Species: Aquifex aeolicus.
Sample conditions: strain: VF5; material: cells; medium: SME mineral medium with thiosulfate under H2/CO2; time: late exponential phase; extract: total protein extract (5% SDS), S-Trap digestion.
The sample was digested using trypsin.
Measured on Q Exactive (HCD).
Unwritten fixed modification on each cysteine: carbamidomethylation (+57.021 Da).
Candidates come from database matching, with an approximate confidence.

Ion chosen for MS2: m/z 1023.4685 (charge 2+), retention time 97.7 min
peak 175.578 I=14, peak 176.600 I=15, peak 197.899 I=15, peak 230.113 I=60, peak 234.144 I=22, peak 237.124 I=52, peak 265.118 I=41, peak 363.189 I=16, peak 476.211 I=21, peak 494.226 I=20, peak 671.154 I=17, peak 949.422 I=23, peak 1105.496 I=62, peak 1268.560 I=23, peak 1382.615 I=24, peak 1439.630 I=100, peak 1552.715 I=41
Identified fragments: 234.144: y2 +SK, 363.189: y3 +E, 949.422: y8, 1105.496: y10 +GV, 1268.560: y11 +Y, 1382.615: y12 +N, 1439.630: y13 +G, 1552.715: y14 +I, 265.118: b2 +TY, 494.226: b4 +TQ, 476.211: b4-H2O, 237.124: a2, 230.113: int. TQ
Sequences that fit: {"TYTQIGNYGVNDEDIESK": 0.99}
Elemental formula: C87H132N22O35 | Calculated monoisotopic mass: 2044.9225 Da | Matched intensity: 89% | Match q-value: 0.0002 | Organism: Aquifex aeolicus | Measured neutral mass: 2044.922 Da | Cleavage: one end was not made by the enzyme